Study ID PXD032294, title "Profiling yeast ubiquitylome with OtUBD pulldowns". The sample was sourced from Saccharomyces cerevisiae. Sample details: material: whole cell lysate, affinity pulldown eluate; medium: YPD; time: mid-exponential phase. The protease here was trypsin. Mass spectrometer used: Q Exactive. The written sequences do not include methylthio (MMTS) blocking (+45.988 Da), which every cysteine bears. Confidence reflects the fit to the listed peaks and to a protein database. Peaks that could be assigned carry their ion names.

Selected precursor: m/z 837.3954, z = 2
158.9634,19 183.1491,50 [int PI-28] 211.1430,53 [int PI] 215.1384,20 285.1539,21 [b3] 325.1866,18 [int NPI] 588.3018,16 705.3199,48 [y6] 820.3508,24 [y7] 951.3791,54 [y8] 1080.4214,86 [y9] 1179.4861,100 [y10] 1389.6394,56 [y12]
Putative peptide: VANPIVEMDGDEQTR (0.90)
Share of listed intensity explained: 90% | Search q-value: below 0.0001 | Protein: Isocitrate dehydrogenase [NADP] cytoplasmic (IDP2, P41939) | Position in protein: 6-20 | Organism: Saccharomyces cerevisiae | Order taken from the database: V1-N3, P4-I5, G10-R15